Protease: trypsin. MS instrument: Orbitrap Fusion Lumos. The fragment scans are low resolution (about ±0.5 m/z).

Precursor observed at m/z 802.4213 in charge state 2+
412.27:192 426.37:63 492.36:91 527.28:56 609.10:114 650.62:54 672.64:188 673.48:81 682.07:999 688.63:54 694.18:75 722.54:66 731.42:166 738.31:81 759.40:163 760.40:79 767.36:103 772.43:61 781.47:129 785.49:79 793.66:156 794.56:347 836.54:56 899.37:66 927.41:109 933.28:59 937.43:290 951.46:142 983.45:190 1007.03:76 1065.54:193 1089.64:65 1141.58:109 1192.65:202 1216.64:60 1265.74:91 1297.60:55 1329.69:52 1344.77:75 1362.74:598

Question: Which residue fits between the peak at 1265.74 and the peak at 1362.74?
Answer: The separation is 97.00, consistent with proline (P) at residue mass 97.05.

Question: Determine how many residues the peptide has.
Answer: A total of 15 residues.

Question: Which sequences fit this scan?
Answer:
1. AAVPSIKHC[+57.0215]LDHGAK (very strong)

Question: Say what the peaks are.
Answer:
mz,ion
412.27,y(4)
426.37,b(5)
527.28,y(5)
682.07,y(12)++
722.54,y(13)-H2O++
731.42,y(13)++
767.36,y(14)++
793.66,prec-H2O++
937.43,y(8)
1065.54,y(9)
1192.65,b(11)
1265.74,y(11)
1329.69,b(12)
1344.77,y(12)-H2O
1362.74,y(12)

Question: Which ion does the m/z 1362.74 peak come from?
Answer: Peak at m/z 1362.74, assigned y(12): the last 12 residues (PSIKHCLDHGAK), charge 1+.